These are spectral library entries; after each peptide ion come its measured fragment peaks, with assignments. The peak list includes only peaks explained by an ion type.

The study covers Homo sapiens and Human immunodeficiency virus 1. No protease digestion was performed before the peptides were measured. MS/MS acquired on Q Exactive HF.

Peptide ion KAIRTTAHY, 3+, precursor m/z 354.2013
74.060 (4) "T immonium"
84.081 (76) "K-NH3 immonium"
86.097 (100) "L/I immonium"
110.071 (79) "H immonium"
112.087 (3) "R-NH3 immonium"
136.076 (24) "Y immonium"
182.081 (15) "y1"
200.139 (4) "b2"
301.129 (2) "y2-H2O"
319.140 (3) "y2"
440.262 (2) "b8++"
725.430 (5) "b7-NH3"
861.458 (7) "y7"
932.494 (18) "y8"
Conf.: good

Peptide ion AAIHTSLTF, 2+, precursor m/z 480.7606
74.060 (22) "T immonium"
86.096 (100) "L/I immonium"
110.071 (9) "H immonium"
115.087 (2) "a2"
120.081 (42) "F immonium"
143.082 (29) "b2"
166.086 (56) "y1"
249.123 (5) "y2-H2O"
256.165 (2) "b3"
267.134 (20) "y2"
352.197 (3) "IHT internal"
365.230 (2) "a4"
393.224 (9) "b4"
476.262 (8) "b5-H2O"
494.273 (11) "b5"
676.378 (8) "b7-H2O"
694.388 (2) "b7"
Conf.: firm

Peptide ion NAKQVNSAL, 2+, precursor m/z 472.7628
72.081 (77) "V immonium"
84.045 (17) "Q-NH3 immonium"
84.081 (81) "K-NH3 immonium"
86.097 (100) "L/I immonium"
87.055 (35) "a1"
101.071 (33) "Q immonium"
132.102 (85) "y1"
158.092 (33) "a2"
186.087 (27) "b2"
203.139 (33) "y2"
273.119 (6) "NSA internal"
297.156 (5) "b3-NH3"
314.182 (7) "b3"
319.666 (4) "b6-NH3++"
425.214 (5) "b4-NH3"
442.240 (10) "b4"
524.283 (6) "b5-NH3"
541.309 (17) "b5"
638.326 (6) "b6-NH3"
655.353 (27) "b6"
724.372 (70) "b7-H2O"
725.356 (10) "b7-NH3"
742.382 (56) "b7"
795.403 (7) "b8-H2O"
813.420 (3) "b8"
Conf.: firm